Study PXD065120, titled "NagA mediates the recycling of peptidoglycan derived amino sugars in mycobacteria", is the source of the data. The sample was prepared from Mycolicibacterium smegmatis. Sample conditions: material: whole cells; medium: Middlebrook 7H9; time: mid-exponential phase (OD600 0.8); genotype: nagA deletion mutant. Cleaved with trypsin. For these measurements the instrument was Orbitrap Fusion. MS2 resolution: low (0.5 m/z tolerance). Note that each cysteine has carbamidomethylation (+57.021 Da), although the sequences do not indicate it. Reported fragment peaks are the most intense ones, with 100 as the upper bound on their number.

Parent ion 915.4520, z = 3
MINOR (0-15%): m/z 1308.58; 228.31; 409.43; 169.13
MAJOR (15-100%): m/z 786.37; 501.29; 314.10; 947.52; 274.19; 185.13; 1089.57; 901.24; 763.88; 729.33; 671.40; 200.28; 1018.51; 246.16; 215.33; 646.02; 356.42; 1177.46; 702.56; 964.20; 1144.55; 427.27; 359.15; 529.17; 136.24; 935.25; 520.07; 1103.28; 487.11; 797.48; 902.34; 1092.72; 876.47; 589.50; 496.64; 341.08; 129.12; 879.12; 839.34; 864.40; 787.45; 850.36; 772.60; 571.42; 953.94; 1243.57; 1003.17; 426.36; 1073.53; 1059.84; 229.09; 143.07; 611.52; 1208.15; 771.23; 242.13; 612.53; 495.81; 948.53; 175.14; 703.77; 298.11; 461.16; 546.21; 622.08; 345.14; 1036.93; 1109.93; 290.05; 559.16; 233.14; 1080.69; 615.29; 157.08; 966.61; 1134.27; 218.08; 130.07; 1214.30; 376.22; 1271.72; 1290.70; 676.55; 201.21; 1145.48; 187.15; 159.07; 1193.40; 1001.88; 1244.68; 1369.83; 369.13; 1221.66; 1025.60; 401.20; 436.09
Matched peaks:
b(3): 314.10
b(4): 427.27
y(3): 359.15
immonium Y: 136.24
y(20)²⁺: 1103.28
y(13)³⁺: 496.64
y(7): 839.34
b(18)²⁺: 953.94
y(1): 175.14
y(1)-H2O: 157.08
y(11): 1271.72
b(22)²⁺: 1193.40
y(24)²⁺: 1308.58
First choice: EIALLPYDPGSTTDYGVILDDHSPR
ID confidence: 90%
Could also be: n/a
PTMs: none; Molecular formula: C122H186N30O42; Error: +0.0 ppm; Bond coverage: 9 of 24; Measured neutral mass: 2743.334 Da; Order not fixed by the main ion series: I2-A3, P6-T12, T13-D14, Y15-I18, L19-H22, S23-P24